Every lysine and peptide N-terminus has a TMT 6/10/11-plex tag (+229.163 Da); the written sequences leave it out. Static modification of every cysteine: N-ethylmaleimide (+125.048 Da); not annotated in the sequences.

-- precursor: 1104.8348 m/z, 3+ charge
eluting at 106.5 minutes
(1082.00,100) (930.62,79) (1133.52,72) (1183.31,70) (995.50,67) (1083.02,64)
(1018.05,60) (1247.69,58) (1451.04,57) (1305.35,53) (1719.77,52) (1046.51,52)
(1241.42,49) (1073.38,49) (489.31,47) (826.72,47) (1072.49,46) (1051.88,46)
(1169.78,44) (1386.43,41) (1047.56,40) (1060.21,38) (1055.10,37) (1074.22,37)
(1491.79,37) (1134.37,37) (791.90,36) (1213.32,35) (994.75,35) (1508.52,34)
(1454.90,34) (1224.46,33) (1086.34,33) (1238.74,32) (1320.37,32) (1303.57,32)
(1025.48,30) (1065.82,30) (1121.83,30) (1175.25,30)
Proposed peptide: ATMKDDLADYGGYEGGYVQ[Deamidated]DYEDFM, 70%; else ATMKDDLADYGGYEGGYVQDYEDFM via the M+1 peak, 15%
The extra dalton could be deamidation or an isotope peak.
Annotation, assuming the first:
b(10)++ 791.90
b(13)++ 930.62
b(16)++ 1051.88
b(17)++ 1133.52
b(18)++ 1183.31
b(19)++ 1247.69
b(20)++ 1305.35
b(22)++ 1451.04
b(23)++ 1508.52

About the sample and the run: Sampled organism(s): Mus musculus. Enzyme used for proteolysis: trypsin. The mass spectrometer used was LTQ Orbitrap Velos, with CID as the fragmentation method. Fragment masses are of low resolution, good to about 0.5 m/z.